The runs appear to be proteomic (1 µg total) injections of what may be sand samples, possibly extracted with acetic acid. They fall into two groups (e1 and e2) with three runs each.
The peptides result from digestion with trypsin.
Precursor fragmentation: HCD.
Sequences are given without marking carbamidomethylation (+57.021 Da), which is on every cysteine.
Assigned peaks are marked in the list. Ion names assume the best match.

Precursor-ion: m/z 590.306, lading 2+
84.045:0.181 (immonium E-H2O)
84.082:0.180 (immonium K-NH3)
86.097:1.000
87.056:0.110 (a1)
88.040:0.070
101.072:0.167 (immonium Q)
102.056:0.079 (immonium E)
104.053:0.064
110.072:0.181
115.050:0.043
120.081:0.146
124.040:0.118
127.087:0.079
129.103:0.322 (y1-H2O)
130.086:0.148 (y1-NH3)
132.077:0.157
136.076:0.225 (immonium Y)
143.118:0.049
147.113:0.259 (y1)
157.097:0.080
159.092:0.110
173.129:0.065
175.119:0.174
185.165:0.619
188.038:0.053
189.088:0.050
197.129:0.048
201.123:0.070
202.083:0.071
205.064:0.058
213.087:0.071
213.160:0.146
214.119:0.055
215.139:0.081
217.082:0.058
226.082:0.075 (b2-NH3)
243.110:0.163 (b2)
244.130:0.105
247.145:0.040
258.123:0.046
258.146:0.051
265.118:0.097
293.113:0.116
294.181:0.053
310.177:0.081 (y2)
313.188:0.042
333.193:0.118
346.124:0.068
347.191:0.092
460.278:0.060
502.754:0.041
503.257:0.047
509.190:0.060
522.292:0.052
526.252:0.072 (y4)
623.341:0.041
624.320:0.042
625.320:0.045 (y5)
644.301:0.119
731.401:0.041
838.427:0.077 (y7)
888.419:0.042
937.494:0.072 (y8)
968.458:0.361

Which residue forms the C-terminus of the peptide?
It is lysine (K).

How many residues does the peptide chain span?
Peptide length = 10 residues.

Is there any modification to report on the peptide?
No, none to report.

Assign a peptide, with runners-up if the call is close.
* NQVNVVSEYK, probability 99%

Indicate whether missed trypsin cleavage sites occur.
No missed cleavages.

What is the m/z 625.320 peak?
The identity of the m/z 625.320 peak is y5: the last 5 residues (VSEYK), charge 1+.

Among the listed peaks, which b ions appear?
b2.

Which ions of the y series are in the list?
y1, y2, y4, y5, y7 and y8.